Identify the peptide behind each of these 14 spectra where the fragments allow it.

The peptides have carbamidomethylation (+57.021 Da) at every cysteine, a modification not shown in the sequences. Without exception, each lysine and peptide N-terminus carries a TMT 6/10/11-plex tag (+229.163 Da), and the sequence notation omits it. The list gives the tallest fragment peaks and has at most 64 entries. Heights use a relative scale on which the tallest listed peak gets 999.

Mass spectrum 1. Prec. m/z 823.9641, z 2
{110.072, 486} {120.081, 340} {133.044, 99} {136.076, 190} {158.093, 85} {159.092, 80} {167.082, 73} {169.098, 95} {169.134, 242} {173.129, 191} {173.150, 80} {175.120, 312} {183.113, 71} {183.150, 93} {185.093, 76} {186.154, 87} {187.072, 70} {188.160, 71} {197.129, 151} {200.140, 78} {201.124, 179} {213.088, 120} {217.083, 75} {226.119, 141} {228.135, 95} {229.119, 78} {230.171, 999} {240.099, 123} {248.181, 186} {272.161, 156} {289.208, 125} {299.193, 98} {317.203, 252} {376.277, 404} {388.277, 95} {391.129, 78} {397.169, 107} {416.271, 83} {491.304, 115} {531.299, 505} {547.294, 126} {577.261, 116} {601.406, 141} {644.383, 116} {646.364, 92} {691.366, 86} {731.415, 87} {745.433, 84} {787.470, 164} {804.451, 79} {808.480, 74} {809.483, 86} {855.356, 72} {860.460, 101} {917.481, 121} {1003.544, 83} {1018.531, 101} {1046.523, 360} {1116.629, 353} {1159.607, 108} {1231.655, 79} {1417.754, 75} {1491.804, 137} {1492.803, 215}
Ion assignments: 175.120: y(1) +R | 601.406: y(5) | 787.470: y(7) +GE | 1003.544: y(9) +SE | 1116.629: y(10) +L | 1231.655: y(11) +N[Deamidated] | 317.203: b(1) +S | 416.271: b(2) +V | 531.299: b(3) +N[Deamidated] | 644.383: b(4) +L | 731.415: b(5) +S | 860.460: b(6) +E | 917.481: b(7) +G | 1046.523: b(8) +E | 1159.607: b(9) +L | 158.093: y(1)-NH3 | 289.208: a(1) | 388.277: a(2) | 1018.531: a(8) | 230.171: whole tag
Shortlist:
  SVN[Deamidated]LSEGELLSIR (99%)
Share of listed intensity explained: 43% | Taxon: Mus musculus

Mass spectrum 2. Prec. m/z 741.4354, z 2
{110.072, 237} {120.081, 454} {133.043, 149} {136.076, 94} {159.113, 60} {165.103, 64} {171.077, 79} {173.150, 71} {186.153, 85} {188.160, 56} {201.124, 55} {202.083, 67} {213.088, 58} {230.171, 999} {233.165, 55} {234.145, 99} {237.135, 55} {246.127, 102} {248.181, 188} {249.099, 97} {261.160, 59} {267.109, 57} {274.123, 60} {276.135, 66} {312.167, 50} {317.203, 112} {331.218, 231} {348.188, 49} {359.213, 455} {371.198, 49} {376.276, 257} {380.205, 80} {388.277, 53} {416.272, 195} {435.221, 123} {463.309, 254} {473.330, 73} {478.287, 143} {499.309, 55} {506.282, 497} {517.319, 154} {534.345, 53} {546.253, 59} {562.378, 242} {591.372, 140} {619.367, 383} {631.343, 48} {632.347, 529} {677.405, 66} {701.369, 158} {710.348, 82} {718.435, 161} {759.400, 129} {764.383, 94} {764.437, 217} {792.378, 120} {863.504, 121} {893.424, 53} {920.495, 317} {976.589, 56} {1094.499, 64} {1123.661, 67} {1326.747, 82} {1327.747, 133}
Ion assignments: 376.276: y(1) +K | 463.309: y(2) +S | 562.378: y(3) +V | 677.405: y(4) +N[Deamidated] | 764.437: y(5) +S | 863.504: y(6) +V | 976.589: y(7) +L | 1123.661: y(8) +F | 359.213: b(1) +Q[Deamidated] | 506.282: b(2) +F | 619.367: b(3) +L | 718.435: b(4) +V | 920.495: b(6) +SN[Deamidated] | 331.218: a(1) | 478.287: a(2) | 591.372: a(3) | 233.165: FL-CO internal | 261.160: FL internal | 120.081: imm(F) | 230.171: whole tag
Shortlist:
  Q[Deamidated]FLVSN[Deamidated]VSK (99%)
Share of listed intensity explained: 54% | Taxon: Mus musculus

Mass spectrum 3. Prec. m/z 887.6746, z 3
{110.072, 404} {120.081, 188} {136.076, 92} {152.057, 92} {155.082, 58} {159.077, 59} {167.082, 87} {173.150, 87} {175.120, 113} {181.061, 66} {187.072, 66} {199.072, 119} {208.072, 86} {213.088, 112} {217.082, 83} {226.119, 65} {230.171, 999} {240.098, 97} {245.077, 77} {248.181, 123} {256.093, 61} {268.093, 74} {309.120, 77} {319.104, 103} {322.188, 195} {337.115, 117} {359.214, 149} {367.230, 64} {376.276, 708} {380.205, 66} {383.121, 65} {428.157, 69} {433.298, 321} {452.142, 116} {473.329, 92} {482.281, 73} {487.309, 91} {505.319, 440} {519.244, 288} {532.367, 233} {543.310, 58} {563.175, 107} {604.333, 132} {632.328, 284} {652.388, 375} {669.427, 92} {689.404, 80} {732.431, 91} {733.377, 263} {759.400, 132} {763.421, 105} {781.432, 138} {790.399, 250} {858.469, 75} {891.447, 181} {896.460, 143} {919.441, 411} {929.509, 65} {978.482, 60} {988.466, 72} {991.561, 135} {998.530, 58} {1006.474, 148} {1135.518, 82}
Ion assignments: 376.276: y(1) +K | 505.319: y(2) +E | 652.388: y(3) +F | 781.432: y(4) +E | 896.460: y(5) +D | 359.214: b(1) +E | 519.244: b(2) +C | 632.328: b(3) +L | 733.377: b(4) +T | 790.399: b(5) +G | 919.441: b(6) +E | 1006.474: b(7) +S | 1135.518: b(8) +E | 487.309: y(2)-H2O | 763.421: y(4)-H2O | 988.466: b(7)-H2O | 604.333: a(3) | 891.447: a(6) | 978.482: a(7) | 159.077: TG internal | 187.072: GE internal | 199.072: ES-H2O internal | 217.082: ES internal | 245.077: ED internal | 120.081: imm(F) | 230.171: whole tag
Shortlist:
  ECLTGESES[Phospho]S[Phospho]S[Phospho]EDEFEK (95%)
Share of listed intensity explained: 59% | Taxon: Mus musculus

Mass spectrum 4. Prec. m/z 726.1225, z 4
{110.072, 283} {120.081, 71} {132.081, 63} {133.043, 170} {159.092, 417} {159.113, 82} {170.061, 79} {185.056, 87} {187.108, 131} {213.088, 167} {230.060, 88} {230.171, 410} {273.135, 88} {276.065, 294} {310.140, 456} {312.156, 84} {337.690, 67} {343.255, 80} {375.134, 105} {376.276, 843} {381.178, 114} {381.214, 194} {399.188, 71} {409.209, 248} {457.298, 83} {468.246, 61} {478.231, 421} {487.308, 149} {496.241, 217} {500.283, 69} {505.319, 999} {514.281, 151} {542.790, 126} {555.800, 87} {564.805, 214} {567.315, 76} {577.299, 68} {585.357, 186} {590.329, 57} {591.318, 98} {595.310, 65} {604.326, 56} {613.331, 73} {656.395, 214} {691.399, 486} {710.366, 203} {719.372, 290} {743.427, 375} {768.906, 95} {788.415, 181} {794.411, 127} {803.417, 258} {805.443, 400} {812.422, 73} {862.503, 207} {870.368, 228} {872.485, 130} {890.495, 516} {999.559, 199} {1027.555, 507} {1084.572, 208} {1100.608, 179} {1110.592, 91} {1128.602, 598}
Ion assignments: 376.276: y(1) +K | 505.319: y(2) +E | 691.399: y(3) +W | 805.443: y(4) +N | 343.255: b(1) +L | 457.298: b(2) +N | 585.357: b(3) +Q | 656.395: b(4) +A | 743.427: b(5) +S | 890.495: b(6) +F | 1027.555: b(7) +H | 514.281: b(7)^2 | 1128.602: b(8) +T | 564.805: b(8)^2 | 613.331: b(9)^2 +P | 719.372: b(11)^2 +PN[Deamidated] | 768.906: b(12)^2 +V | 812.422: b(13)^2 +S | 487.308: y(2)-H2O | 337.690: y(3)-NH3^2 | 788.415: y(4)-NH3 | 872.485: b(6)-H2O | 1110.592: b(8)-H2O | 555.800: b(8)-H2O^2 | 604.326: b(9)-H2O^2 | 710.366: b(11)-H2O^2 | 803.417: b(13)-H2O^2 | 862.503: a(6) | 999.559: a(7) | 1100.608: a(8) | 159.113: VS-CO internal | 187.108: VS internal | 213.088: PN[Deamidated] internal | 276.065: CD internal | 310.140: PPN[Deamidated] internal | 312.156: PN[Deamidated]V internal | 375.134: VCD internal | 399.188: PN[Deamidated]VS internal | 409.209: PPN[Deamidated]V internal | 496.241: PPN[Deamidated]VS internal | 595.310: PPN[Deamidated]VSV internal | 110.072: imm(H) | 120.081: imm(F) | 133.043: imm(C(cam)) | 159.092: imm(W) | 230.171: whole tag
Shortlist:
  LNQASFHTPPN[Deamidated]VSVCDVNWEK (90%)
Share of listed intensity explained: 83% | Taxon: Mus musculus

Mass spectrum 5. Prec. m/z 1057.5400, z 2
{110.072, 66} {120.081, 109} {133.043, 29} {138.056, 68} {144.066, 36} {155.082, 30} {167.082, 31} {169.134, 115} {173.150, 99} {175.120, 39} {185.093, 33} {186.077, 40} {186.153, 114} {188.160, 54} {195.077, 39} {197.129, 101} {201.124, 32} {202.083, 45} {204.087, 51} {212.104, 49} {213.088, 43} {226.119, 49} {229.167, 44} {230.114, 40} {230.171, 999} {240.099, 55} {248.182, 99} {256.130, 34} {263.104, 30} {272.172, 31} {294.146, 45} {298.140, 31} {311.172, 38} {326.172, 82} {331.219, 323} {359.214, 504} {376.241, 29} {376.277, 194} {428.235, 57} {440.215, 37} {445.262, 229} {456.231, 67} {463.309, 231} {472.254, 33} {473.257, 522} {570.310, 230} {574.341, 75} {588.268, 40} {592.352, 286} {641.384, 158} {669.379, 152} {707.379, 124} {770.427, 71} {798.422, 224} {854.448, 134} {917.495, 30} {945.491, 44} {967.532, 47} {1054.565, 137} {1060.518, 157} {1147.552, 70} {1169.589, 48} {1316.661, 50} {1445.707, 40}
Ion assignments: 376.277: y(1) +K | 463.309: y(2) +S | 592.352: y(3) +E | 707.379: y(4) +N[Deamidated] | 854.448: y(5) +F | 967.532: y(6) +L | 1054.565: y(7) +S | 1169.589: y(8) +D | 1316.661: y(9) +F | 1445.707: y(10) +E | 359.214: b(1) +E | 473.257: b(2) +N | 570.310: b(3) +P | 669.379: b(4) +V | 798.422: b(5) +E | 945.491: b(6) +F | 1060.518: b(7) +D | 1147.552: b(8) +S | 574.341: y(3)-H2O | 456.231: b(2)-NH3 | 331.219: a(1) | 445.262: a(2) | 641.384: a(4) | 770.427: a(5) | 917.495: a(6) | 169.134: PV-CO internal | 197.129: PV internal | 201.124: SL internal | 212.104: NP internal | 263.104: FD internal | 311.172: NPV internal | 326.172: PVE internal | 440.215: NPVE internal | 588.268: PVEFD internal | 120.081: imm(F) | 230.171: whole tag
Shortlist:
  ENPVEFDSLFN[Deamidated]ESK (99%)
Share of listed intensity explained: 81% | Taxon: Mus musculus

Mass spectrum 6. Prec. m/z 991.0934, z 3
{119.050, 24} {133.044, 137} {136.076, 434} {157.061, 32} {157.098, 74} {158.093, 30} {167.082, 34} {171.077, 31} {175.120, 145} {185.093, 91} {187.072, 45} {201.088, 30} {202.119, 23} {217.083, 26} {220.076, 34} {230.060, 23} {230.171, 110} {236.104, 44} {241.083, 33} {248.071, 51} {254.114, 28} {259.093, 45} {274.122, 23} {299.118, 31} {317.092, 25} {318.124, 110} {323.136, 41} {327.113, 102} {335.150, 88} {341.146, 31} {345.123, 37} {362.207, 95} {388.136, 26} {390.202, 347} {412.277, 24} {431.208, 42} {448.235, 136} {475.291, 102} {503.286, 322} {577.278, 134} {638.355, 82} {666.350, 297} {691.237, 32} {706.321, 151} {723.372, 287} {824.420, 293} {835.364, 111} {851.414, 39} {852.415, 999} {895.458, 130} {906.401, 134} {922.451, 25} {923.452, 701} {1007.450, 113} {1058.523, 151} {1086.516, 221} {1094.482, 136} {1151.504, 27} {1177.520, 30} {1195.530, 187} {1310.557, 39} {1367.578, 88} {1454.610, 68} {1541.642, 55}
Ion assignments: 175.120: y(1) +R | 335.150: y(2) +C | 448.235: y(3) +L | 577.278: y(4) +E | 706.321: y(5) +E | 835.364: y(6) +E | 906.401: y(7) +A | 1007.450: y(8) +T | 1094.482: y(9) +S | 1195.530: y(10) +T | 1310.557: y(11) +N[Deamidated] | 1367.578: y(12) +G | 1454.610: y(13) +S | 1541.642: y(14) +S | 390.202: b(1) +C | 503.286: b(2) +L | 666.350: b(3) +Y | 723.372: b(4) +G | 852.415: b(5) +E | 923.452: b(6) +A | 1086.516: b(7) +Y | 158.093: y(1)-NH3 | 318.124: y(2)-NH3 | 431.208: y(3)-NH3 | 1177.520: y(10)-H2O | 362.207: a(1) | 475.291: a(2) | 638.355: a(3) | 824.420: a(5) | 895.458: a(6) | 1058.523: a(7) | 157.098: PS-CO internal | 167.082: PS-H2O internal | 185.093: PS internal | 187.072: GE internal | 201.088: EA internal | 217.083: N[Deamidated]T internal | 220.076: SC-CO internal | 230.060: SC-H2O internal | 241.083: EE-H2O internal | 248.071: SC internal | 259.093: EE internal | 274.122: LC internal | 327.113: PSC-H2O internal | 345.123: PSC internal | 388.136: EEE internal | 133.044: imm(C(cam)) | 136.076: imm(Y) | 230.171: whole tag
Shortlist:
  CLYGEAYPSCSSGN[Deamidated]TSTAEEELCR (99%)
Share of listed intensity explained: 94% | Taxon: Mus musculus

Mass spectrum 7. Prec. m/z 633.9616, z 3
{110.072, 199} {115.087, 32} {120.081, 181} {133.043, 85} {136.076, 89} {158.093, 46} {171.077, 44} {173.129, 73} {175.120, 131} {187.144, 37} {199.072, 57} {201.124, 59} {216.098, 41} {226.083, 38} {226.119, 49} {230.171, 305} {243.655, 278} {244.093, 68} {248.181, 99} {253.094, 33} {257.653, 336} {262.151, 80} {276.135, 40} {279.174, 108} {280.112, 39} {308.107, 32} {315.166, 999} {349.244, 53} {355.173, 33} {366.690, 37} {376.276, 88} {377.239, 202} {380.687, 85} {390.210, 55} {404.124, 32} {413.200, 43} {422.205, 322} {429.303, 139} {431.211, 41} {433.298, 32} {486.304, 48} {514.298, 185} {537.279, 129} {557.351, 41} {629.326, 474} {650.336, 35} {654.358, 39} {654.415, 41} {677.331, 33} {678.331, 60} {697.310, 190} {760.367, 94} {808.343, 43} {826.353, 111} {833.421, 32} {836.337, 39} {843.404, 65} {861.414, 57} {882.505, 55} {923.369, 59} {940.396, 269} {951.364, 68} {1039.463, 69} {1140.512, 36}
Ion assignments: 175.120: y(1) +R | 262.151: y(2) +S | 390.210: y(3) +Q | 537.279: y(4) +F | 697.310: y(5) +C | 826.353: y(6) +E | 940.396: y(7) +N | 1039.463: y(8) +V | 1140.512: y(9) +T | 377.239: b(1) +F | 514.298: b(2) +H | 257.653: b(2)^2 | 629.326: b(3) +N[Deamidated] | 315.166: b(3)^2 | 760.367: b(4) +M | 380.687: b(4)^2 | 861.414: b(5) +T | 431.211: b(5)^2 | 158.093: y(1)-NH3 | 808.343: y(6)-H2O | 923.369: y(7)-NH3 | 843.404: b(5)-H2O | 422.205: b(5)-H2O^2 | 349.244: a(1) | 486.304: a(2) | 833.421: a(5) | 173.129: TV-CO internal | 201.124: TV internal | 216.098: QS internal | 226.083: NE-H2O internal | 244.093: NE internal | 253.094: HN[Deamidated] internal | 276.135: FQ internal | 280.112: CF-CO internal | 308.107: CF internal | 404.124: NEC internal | 110.072: imm(H) | 120.081: imm(F) | 133.043: imm(C(cam)) | 230.171: whole tag
Shortlist:
  FHN[Deamidated]MTVNECFQSR (99%)
Share of listed intensity explained: 78% | Taxon: Mus musculus

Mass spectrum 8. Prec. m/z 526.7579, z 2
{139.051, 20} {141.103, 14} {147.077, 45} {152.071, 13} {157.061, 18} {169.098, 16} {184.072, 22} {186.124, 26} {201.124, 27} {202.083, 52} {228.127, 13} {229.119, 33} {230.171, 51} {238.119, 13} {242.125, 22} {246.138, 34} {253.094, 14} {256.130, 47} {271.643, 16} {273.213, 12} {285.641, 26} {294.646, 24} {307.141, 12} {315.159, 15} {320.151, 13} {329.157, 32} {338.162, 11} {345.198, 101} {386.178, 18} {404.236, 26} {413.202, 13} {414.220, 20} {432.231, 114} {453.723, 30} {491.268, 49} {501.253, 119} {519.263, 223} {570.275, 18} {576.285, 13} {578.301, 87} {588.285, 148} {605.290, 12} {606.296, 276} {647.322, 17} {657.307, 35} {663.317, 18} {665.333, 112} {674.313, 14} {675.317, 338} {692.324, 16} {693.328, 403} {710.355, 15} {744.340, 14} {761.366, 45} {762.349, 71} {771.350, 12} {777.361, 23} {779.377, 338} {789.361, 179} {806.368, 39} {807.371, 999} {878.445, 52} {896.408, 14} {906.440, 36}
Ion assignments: 238.119: y(5)^2 | 491.268: b(2) +TC | 578.301: b(3) +S | 693.328: b(4) +D | 807.371: b(6) +GG | 229.119: y(5)-H2O^2 | 675.317: b(4)-H2O | 789.361: b(6)-H2O | 665.333: a(4) | 779.377: a(6)
Shortlist:
  TCSDGGAR (75%)

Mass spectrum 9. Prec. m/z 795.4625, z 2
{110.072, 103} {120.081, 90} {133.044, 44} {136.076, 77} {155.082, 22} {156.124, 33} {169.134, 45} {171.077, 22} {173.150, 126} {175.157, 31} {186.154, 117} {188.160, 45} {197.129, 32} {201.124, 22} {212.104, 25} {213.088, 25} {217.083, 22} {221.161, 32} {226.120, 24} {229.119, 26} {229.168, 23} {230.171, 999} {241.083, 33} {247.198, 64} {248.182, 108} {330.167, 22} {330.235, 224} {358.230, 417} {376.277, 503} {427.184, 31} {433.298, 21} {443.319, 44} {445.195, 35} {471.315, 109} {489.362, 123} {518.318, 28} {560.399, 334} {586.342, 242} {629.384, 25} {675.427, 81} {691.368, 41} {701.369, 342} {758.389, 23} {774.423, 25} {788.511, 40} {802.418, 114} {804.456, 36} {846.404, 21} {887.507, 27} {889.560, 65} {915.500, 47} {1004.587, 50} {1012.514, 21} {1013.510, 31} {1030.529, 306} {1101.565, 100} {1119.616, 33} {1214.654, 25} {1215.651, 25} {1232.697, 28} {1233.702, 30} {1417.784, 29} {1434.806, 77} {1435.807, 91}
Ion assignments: 376.277: y(1) +K | 489.362: y(2) +I | 560.399: y(3) +A | 675.427: y(4) +D | 788.511: y(5) +L | 889.560: y(6) +T | 1004.587: y(7) +D | 1119.616: y(8) +N[Deamidated] | 1232.697: y(9) +L | 358.230: b(1) +Q | 471.315: b(2) +L | 586.342: b(3) +N[Deamidated] | 701.369: b(4) +D | 802.418: b(5) +T | 915.500: b(6) +L | 1030.529: b(7) +D | 1101.565: b(8) +A | 1214.654: b(9) +I | 1012.514: b(7)-H2O | 1013.510: b(7)-NH3 | 330.235: a(1) | 443.319: a(2) | 774.423: a(5) | 887.507: a(6) | 201.124: LN[Deamidated]-CO internal | 217.083: DT internal | 229.119: LN[Deamidated] internal | 330.167: DTL internal | 445.195: LN[Deamidated]DT internal | 230.171: whole tag | 1215.651: b(9) 13C | 1233.702: y(9) 13C
Shortlist:
  QLN[Deamidated]DTLDAIK (99%)
Share of listed intensity explained: 75% | Taxon: Mus musculus

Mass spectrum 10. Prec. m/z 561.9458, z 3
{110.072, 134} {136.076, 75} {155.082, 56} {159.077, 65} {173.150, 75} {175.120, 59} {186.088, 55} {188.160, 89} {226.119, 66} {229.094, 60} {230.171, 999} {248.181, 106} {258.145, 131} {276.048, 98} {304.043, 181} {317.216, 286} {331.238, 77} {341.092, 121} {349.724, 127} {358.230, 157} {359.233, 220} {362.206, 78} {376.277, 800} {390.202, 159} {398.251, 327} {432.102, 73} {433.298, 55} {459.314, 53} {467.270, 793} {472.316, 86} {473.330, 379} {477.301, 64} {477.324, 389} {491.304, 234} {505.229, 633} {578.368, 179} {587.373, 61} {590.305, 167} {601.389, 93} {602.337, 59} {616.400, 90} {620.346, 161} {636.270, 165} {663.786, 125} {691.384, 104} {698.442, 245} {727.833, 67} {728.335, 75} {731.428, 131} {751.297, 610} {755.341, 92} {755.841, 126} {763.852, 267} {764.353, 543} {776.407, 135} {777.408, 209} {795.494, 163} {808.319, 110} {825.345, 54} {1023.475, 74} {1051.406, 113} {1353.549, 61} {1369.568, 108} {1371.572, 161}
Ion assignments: 376.277: y(1) +K | 477.324: y(2) +T | 317.216: y(3)^2 +R | 467.270: y(6)^2 +GQN[Deamidated] | 590.305: y(8)^2 +MD | 390.202: b(1) +C | 505.229: b(2) +D | 636.270: b(3) +M | 751.297: b(4) +D | 808.319: b(5) +G | 1051.406: b(7) +QN[Deamidated] | 459.314: y(2)-H2O | 616.400: y(3)-NH3 | 731.428: y(4)-NH3 | 362.206: a(1) | 230.171: whole tag
Shortlist:
  CDMDGQN[Deamidated]RTK (95%)
Share of listed intensity explained: 47% | Taxon: Mus musculus

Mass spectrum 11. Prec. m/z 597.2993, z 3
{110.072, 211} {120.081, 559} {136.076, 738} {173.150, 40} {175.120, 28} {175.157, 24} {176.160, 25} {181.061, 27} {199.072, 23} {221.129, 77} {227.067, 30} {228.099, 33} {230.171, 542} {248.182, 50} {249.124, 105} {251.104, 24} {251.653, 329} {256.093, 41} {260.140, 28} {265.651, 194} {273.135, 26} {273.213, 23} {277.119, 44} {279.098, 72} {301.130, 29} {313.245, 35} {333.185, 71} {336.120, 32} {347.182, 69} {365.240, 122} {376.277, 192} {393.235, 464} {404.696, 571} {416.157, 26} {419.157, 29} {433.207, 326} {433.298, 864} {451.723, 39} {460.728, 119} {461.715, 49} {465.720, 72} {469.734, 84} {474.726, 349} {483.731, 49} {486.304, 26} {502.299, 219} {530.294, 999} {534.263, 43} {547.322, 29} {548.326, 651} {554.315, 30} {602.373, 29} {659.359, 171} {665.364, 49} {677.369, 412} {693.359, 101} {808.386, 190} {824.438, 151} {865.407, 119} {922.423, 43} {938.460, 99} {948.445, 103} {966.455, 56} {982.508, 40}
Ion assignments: 376.277: y(1) +K | 433.298: y(2) +G | 548.326: y(3) +D | 677.369: y(4) +E | 824.438: y(5) +F | 982.508: y(7) +GT | 393.235: b(1) +Y | 530.294: b(2) +H | 265.651: b(2)^2 | 693.359: b(3) +Y | 347.182: b(3)^2 | 808.386: b(4) +N[Deamidated] | 404.696: b(4)^2 | 865.407: b(5) +G | 433.207: b(5)^2 | 966.455: b(6) +T | 483.731: b(6)^2 | 659.359: y(4)-H2O | 948.445: b(6)-H2O | 474.726: b(6)-H2O^2 | 365.240: a(1) | 502.299: a(2) | 665.364: a(3) | 938.460: a(6) | 221.129: TF-CO internal | 249.124: TF internal | 251.104: YN[Deamidated]-CO internal | 273.135: HY-CO internal | 277.119: FE internal | 279.098: YN[Deamidated] internal | 301.130: HY internal | 336.120: YN[Deamidated]G internal | 416.157: HYN[Deamidated] internal | 110.072: imm(H) | 120.081: imm(F) | 136.076: imm(Y) | 230.171: whole tag
Shortlist:
  YHYN[Deamidated]GTFEDGK (99%)
Share of listed intensity explained: 87% | Taxon: Mus musculus

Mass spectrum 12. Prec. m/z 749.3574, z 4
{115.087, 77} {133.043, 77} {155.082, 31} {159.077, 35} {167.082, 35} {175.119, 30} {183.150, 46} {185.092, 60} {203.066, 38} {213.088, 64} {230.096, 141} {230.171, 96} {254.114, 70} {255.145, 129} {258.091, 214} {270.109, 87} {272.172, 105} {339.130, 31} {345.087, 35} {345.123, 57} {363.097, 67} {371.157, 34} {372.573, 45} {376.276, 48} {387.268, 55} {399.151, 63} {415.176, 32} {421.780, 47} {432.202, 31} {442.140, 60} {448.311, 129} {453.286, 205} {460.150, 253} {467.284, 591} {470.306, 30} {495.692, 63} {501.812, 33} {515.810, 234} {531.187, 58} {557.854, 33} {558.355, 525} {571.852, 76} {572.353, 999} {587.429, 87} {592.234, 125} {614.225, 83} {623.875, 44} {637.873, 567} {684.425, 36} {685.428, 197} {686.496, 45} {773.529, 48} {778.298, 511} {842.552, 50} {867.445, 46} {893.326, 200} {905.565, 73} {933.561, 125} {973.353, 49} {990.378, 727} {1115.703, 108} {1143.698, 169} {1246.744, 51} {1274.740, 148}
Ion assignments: 175.119: y(1) +R | 272.172: y(2) +P | 432.202: y(3) +C | 592.234: y(4) +C | 778.298: y(6) +GE | 893.326: y(7) +D | 990.378: y(8) +P | 495.692: y(8)^2 | 587.429: b(1) +K | 686.496: b(2) +V | 773.529: b(3) +S | 387.268: b(3)^2 | 933.561: b(4) +C | 467.284: b(4)^2 | 515.810: b(5)^2 +P | 1143.698: b(6) +I | 572.353: b(6)^2 | 1274.740: b(7) +M | 637.873: b(7)^2 | 867.445: b(11)^2 | 255.145: y(2)-NH3 | 415.176: y(3)-NH3 | 973.353: y(8)-NH3 | 905.565: a(4) | 1115.703: a(6) | 1246.744: a(7) | 185.092: PD-CO internal | 203.066: SN[Deamidated] internal | 213.088: PD internal | 230.096: CP-CO internal | 258.091: CP internal | 270.109: PDG internal | 345.087: CSN[Deamidated]-H2O internal | 345.123: SCP internal | 363.097: CSN[Deamidated] internal | 399.151: PDGE internal | 460.150: PCSN[Deamidated] internal | 531.187: PCSN[Deamidated]A internal | 133.043: imm(C(cam)) | 230.171: whole tag
Shortlist:
  KVSCPIMPCSN[Deamidated]ATVPDGECCPR (99%)
Share of listed intensity explained: 77% | Taxon: Mus musculus

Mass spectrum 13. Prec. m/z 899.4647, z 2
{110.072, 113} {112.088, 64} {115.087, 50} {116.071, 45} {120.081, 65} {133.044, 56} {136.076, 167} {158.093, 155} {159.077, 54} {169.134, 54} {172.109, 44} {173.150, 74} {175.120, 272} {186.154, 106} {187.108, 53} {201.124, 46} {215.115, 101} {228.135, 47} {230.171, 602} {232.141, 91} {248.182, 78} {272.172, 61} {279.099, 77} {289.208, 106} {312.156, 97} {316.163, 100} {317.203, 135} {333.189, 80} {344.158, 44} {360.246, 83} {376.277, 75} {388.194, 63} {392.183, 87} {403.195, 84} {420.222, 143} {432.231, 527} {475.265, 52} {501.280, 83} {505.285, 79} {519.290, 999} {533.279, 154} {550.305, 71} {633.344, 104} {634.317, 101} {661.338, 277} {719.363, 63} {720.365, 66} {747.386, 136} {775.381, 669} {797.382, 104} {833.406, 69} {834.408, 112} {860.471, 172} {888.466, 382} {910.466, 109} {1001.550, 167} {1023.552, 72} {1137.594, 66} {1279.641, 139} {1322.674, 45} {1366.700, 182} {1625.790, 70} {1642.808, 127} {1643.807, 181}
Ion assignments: 175.120: y(1) +R | 232.141: y(2) +G | 333.189: y(3) +T | 420.222: y(4) +S | 519.290: y(5) +V | 634.317: y(6) +N[Deamidated] | 797.382: y(7) +Y | 910.466: y(8) +L | 1023.552: y(9) +L | 1137.594: y(10) +N | 1366.700: y(12) +TQ | 317.203: b(1) +S | 432.231: b(2) +D | 533.279: b(3) +T | 661.338: b(4) +Q | 775.381: b(5) +N | 888.466: b(6) +L | 1001.550: b(7) +L | 1279.641: b(9) +YN[Deamidated] | 158.093: y(1)-NH3 | 215.115: y(2)-NH3 | 316.163: y(3)-NH3 | 403.195: y(4)-NH3 | 501.280: y(5)-H2O | 289.208: a(1) | 505.285: a(3) | 633.344: a(4) | 747.386: a(5) | 860.471: a(6) | 159.077: TG internal | 187.108: VS internal | 228.135: NL internal | 279.099: YN[Deamidated] internal | 344.158: TQN internal | 392.183: LYN[Deamidated] internal | 112.088: imm(R-NH3) | 136.076: imm(Y) | 230.171: whole tag
Shortlist:
  SDTQNLLYN[Deamidated]VSTGR (99%)
Share of listed intensity explained: 78% | Taxon: Mus musculus

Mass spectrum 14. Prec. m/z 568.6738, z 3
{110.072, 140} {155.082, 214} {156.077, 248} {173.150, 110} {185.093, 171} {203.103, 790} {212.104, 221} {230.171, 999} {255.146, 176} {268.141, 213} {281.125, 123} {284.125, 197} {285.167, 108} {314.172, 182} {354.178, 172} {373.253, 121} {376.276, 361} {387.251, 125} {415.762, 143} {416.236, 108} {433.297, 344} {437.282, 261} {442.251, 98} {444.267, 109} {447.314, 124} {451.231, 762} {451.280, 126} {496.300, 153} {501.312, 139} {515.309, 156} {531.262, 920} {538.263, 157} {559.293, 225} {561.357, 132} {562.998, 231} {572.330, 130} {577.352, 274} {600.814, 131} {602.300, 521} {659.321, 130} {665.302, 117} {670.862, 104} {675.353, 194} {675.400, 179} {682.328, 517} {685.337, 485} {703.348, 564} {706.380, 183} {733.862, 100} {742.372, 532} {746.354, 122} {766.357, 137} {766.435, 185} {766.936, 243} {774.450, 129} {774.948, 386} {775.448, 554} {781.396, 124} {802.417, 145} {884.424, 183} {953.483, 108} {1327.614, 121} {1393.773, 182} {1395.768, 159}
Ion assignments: no ion series assigned
Shortlist: unassigned

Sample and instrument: Sample source (organism): Mus musculus.